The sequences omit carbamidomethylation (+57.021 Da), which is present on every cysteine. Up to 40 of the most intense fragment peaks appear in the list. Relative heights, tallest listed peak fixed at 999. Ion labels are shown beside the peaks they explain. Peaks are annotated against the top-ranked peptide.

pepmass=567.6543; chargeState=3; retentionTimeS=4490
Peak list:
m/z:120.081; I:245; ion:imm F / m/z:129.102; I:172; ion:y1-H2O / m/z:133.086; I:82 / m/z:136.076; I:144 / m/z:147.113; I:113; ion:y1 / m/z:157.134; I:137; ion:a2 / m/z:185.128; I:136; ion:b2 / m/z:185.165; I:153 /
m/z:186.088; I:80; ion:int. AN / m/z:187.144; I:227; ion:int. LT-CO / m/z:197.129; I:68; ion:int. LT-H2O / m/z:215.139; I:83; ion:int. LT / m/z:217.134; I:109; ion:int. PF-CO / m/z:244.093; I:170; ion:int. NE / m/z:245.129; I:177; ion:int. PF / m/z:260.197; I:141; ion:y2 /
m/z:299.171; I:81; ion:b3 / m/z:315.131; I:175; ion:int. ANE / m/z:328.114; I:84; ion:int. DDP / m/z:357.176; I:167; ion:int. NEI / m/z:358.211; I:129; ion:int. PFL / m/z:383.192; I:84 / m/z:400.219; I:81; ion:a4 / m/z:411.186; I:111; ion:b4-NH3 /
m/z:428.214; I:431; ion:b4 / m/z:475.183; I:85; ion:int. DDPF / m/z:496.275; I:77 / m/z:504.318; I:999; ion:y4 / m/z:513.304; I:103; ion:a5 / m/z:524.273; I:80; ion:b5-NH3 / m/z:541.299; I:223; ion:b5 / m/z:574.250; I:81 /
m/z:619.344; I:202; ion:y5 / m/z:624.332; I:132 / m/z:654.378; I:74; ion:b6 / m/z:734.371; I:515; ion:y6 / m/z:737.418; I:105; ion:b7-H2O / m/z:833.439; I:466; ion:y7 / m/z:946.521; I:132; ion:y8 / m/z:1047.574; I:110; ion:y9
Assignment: IANEILTIVDDPFLK
Reliability: 99%
Mods: none
Bonds covered: 12 of 14
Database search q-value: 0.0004
Neutral mass: 1699.941 Da

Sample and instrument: Proteolytic enzyme: trypsin. Instrument: Orbitrap Exploris 480; fragmentation: HCD.